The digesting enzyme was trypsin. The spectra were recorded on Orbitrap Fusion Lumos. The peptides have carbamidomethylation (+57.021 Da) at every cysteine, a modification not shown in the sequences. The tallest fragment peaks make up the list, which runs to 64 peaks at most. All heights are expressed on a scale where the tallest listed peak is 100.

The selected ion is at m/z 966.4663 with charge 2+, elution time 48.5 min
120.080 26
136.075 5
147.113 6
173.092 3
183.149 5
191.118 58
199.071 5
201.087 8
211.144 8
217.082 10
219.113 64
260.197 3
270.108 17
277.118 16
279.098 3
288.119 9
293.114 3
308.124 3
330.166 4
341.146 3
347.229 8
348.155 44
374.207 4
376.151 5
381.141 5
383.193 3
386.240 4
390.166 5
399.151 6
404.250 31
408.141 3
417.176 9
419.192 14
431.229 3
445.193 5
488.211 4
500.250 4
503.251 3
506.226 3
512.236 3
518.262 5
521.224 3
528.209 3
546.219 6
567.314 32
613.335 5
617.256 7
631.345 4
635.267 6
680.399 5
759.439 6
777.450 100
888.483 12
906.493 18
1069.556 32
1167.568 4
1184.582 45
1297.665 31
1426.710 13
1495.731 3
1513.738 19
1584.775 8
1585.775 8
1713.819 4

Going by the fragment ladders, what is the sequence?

Converting the precursor at m/z 966.4663 (2+) to neutral mass gives 1930.918 Da.

y series, C-terminal end first, starting from the mass of water plus a proton (19.018):
y1 147.113: +128.095 = K
y2 260.197: +113.084 = L/I
y3 347.229: +87.032 = S
y4 404.250: +57.021 = G
y5 567.314: +163.064 = Y
y6 680.399: +113.085 = L/I
y7 777.450: +97.051 = P
y8 906.493: +129.043 = E
y9 1069.556: +163.063 = Y
y10 1184.582: +115.026 = D
y11 1297.665: +113.083 = L/I
y12 1426.710: +129.045 = E
y13 1513.738: +87.028 = S
y14 1584.775: +71.037 = A
y15 1713.819: +129.044 = E
Taking the last y ion from MH+ leaves 218.11 = a gap that fits A + F (order open)

Beginning at a proton (1.007), read the b ions from the N-terminus:
b2 219.113: +218.106 = a gap that fits A + F (order open)
b3 348.155: +129.042 = E
b4 419.192: +71.037 = A
b5 506.226: +87.034 = S
b6 635.267: +129.041 = E

Combined: {218.106}EASELDYEPLYGSLK. These steps give only the mass of each gap. L stands for leucine or isoleucine, which have the same mass.

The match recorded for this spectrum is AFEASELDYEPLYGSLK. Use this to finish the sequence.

- AF: calculated 218.106, observed 218.106
Total: 1930.920 Da calculated, 1930.918 Da from the precursor.

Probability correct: 99%
Peak labels:
777.450	y7+
219.113	b2+
191.118	a2+
1184.582	y10+
348.155	b3+
1069.556	y9+
567.314	y5+
404.250	y4+
1297.665	y11+
120.080	F immonium
1513.738	y13+
906.493	y8+
270.108	int. EAS-H2O
277.118	int. FE
419.192	b4+
1426.710	y12+
888.483	y8-H2O+
217.082	int. SE
288.119	int. EAS
201.087	int. EA
347.229	y3+
1585.775	y14+ isotope
211.144	int. PL
1584.775	y14+
617.256	b6-H2O+
147.113	y1+
635.267	b6+
759.439	y7-H2O+
390.166	int. YEP
518.262	int. PLYGS
183.149	int. PL-CO
445.193	int. SELD
680.399	y6+
199.071	int. SE-H2O
136.075	Y immonium
631.345	int. PLYGSL
330.166	int. SEL
374.207	int. PLY
386.240	y4-H2O+
488.211	b5-H2O+
1713.819	y15+
260.197	y2+
173.092	int. EA-CO
431.229	int. PLYG
506.226	b5+
279.098	int. DY
521.224	int. ELDY
293.114	int. YE
503.251	int. YEPL
1495.731	y13-H2O+
408.141	int. DYE
308.124	int. YGS